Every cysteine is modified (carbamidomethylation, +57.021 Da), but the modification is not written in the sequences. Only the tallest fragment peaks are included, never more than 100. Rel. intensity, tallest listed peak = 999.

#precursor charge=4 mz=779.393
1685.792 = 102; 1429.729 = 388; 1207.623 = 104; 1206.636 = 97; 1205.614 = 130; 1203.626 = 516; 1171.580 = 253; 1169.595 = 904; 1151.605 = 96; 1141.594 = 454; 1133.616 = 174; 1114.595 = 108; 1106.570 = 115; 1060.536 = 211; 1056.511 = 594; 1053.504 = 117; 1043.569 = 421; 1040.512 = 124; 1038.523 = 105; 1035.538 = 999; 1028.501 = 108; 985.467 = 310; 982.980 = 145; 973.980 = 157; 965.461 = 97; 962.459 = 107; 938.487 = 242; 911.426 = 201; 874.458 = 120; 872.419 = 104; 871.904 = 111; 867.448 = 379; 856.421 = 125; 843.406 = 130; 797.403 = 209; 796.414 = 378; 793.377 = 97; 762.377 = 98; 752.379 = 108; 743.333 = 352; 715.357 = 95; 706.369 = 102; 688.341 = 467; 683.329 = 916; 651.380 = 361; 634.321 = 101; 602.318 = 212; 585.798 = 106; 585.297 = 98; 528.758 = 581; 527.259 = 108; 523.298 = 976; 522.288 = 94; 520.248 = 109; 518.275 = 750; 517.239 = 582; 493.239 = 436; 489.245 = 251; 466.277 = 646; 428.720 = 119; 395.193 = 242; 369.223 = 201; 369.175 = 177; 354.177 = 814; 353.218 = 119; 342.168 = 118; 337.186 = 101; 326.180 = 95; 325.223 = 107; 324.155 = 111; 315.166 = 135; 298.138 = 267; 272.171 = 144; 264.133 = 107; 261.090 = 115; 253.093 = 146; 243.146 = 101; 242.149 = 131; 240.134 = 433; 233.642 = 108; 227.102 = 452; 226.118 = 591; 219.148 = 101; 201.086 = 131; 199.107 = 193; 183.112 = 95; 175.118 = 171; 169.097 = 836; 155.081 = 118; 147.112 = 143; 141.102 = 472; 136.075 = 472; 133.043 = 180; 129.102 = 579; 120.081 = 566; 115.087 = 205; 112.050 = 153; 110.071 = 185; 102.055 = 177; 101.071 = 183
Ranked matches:
1) SFREPAPAEALPQQYPEPAPAALCGPPPR - 99%
PTMs: only the fixed ones
Formula: C140H212N38O41S
Calculated monoisotopic mass: 3113.5393 Da
Protein: Interferon regulatory factor 2-binding protein 1 (IRF2BP1, Q8IU81)
Location: 340-368
Protein's organism: Homo sapiens
Stretches of unproven order: S1-E4, P5-A6, P7-A8, P12-Y15, P16-E17
Fragment ions: 101.071 -> Q immonium, 102.055 -> E immonium, 120.081 -> F immonium, 133.043 -> C(cam) immonium, 136.075 -> Y immonium, 141.102 -> internal-PA-CO, 155.081 -> internal-GP, 169.097 -> internal-PA, 175.118 -> y1, 199.107 -> internal-EP-CO, 201.086 -> internal-AE, 226.118 -> internal-PQ, 227.102 -> internal-EP, 233.642 -> y4 2+, 240.134 -> internal-APA, 272.171 -> y2, 298.138 -> internal-EPA, 324.155 -> internal-PEP, 337.186 -> internal-PAPA, 342.168 -> y6 2+, 353.218 -> internal-PAAL, 354.177 -> internal-PQQ, 369.175 -> internal-APAE, 369.223 -> y3, 395.193 -> internal-EPAP, 428.720 -> b8 2+, 466.277 -> y4, 493.239 -> b9 2+, 517.239 -> internal-PQQY, 518.275 -> y10 2+, 520.248 -> b4, 523.298 -> y5, 528.758 -> b10 2+, 585.297 -> b11 2+, 585.798 -> b11 2+ 13C, 602.318 -> y12 2+, 683.329 -> y6, 688.341 -> b6, 715.357 -> y14 2+, 743.333 -> internal-PQQYPE, 796.414 -> y7, 843.406 -> b15 2+, 856.421 -> b8, 867.448 -> y8, 938.487 -> y9, 985.467 -> b9, 1035.538 -> y10, 1040.512 -> b19 2+, 1056.511 -> b10, 1106.570 -> y11, 1141.594 -> a11, 1169.595 -> b11, 1203.626 -> y12, 1429.729 -> y14

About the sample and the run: Derived from Homo sapiens. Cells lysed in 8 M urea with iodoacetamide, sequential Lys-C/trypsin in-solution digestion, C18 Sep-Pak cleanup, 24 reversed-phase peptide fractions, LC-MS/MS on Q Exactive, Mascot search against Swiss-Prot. Experimental condition: run type: fraction series; strain: MHCC97H; material: cells; health: hepatocellular carcinoma; method: Q Exactive, data-dependent LC-MS/MS. The method of fragmentation was HCD.